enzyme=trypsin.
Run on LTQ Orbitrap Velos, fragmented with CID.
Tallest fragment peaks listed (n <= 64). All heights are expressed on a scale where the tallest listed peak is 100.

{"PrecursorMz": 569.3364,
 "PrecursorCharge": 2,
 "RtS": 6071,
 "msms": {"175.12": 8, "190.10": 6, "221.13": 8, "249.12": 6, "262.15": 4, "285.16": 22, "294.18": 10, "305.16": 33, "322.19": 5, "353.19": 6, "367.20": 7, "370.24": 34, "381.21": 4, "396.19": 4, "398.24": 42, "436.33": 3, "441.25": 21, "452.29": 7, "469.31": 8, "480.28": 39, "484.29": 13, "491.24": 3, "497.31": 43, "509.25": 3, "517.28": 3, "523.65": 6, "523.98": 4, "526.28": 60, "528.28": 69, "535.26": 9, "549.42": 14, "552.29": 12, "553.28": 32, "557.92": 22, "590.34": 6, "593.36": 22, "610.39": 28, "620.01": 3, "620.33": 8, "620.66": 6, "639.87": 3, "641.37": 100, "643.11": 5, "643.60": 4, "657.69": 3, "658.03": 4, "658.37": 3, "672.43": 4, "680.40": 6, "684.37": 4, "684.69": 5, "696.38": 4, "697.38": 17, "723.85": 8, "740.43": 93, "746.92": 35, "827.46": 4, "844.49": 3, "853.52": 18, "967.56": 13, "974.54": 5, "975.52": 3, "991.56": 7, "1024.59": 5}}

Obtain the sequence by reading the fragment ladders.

The precursor ion (m/z 569.3364, charge 2+) has a neutral mass of 1136.658 Da.

From a start of water plus a proton (19.018), the y ions read from the C-terminal end:
y2 294.18: +275.16 = a gap that fits F + K (order open)
y3 441.25: +147.07 = F
y4 528.28: +87.03 = S
y5 641.37: +113.09 = L/I
y6 740.43: +99.06 = V
y7 853.52: +113.09 = L/I
y8 967.56: +114.04 = N
y9 1024.59: +57.03 = G
Step from the final y ion to the whole peptide (MH+): 113.08 = L/I

b series, read from the N-terminus, starting from a proton (1.007):
b ion 285.16: +284.15 = a gap that fits Q + R (order open)
b ion 398.24: +113.08 = L/I
b ion 497.31: +99.07 = V
b ion 610.39: +113.08 = L/I
b ion 844.49: +234.10 = a gap that fits A + Y, or F + S, or H + P (order open)
b ion 991.56: +147.07 = F
Final b -> MH+ less water: 128.09 = K

LGNLVLSFFK matches; calculated mass 1136.659 Da. These steps cannot tell L from I.

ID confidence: 0.99
Fragment annotation: 285.16 [b3]; 294.18 [y2]; 370.24 [a4]; 381.21 [b4-NH3]; 398.24 [b4]; 441.25 [y3]; 469.31 [a5]; 480.28 [b5-NH3]; 484.29 [y8++]; 497.31 [b5]; 528.28 [y4]; 593.36 [b6-NH3]; 610.39 [b6]; 641.37 [y5]; 680.40 [b7-NH3]; 740.43 [y6]; 827.46 [b8-NH3]; 844.49 [b8]; 853.52 [y7]; 967.56 [y8]; 974.54 [b9-NH3]; 991.56 [b9]; 1024.59 [y9]